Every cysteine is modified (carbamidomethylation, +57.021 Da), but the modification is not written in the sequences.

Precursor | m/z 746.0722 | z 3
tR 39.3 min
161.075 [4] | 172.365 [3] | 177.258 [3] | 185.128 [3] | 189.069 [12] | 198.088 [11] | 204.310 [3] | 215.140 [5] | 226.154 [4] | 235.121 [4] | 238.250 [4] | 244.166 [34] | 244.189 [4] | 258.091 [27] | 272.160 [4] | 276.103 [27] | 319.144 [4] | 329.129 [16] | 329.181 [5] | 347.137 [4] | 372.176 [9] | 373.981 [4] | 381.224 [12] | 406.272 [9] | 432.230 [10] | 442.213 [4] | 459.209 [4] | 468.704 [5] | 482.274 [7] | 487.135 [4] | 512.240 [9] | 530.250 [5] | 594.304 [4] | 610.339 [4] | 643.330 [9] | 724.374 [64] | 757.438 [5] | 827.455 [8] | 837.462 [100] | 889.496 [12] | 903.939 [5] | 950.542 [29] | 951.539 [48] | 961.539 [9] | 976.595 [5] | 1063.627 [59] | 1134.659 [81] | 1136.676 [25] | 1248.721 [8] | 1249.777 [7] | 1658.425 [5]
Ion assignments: 244.166 [y2], 381.224 [y3], 482.274 [y4], 610.339 [y5], 724.374 [y6], 837.462 [y7], 950.542 [y8], 1063.627 [y9], 1134.659 [y10], 189.069 [b2], 276.103 [b3], 347.137 [b4], 226.154 [y2-H2O], 258.091 [b3-H2O], 329.129 [b4-H2O], 442.213 [b5-H2O], 161.075 [a2], 319.144 [a4], 185.128 [internal AL], 235.121 [internal HP], 272.160 [internal SAL], 329.181 [internal GSAL], 372.176 [internal LEE], 459.209 [internal SLEE]
Best match: MGSALASLEEIALILNQTHPK (almost certain, 99%)
Molecular formula: C98H166N26O31S | Calculated monoisotopic mass: 2235.1933 Da | Precursor mass error: +0.7 ppm | Intensity explained: 70% | Cleavages seen: 12 of 20 | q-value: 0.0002 | Protein match: Bifunctional protein HldE (hldE, O25529) | Residues: 294-314 | Taxon: Helicobacter pylori | Neutral mass: 2235.195 Da | Order not shown by the fragments: M1-G2, L5-I11, P20-K21

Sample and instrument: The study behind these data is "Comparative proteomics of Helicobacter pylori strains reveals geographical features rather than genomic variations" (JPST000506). Experimental condition: organism: Helicobacter pylori. Protease for the digest: trypsin.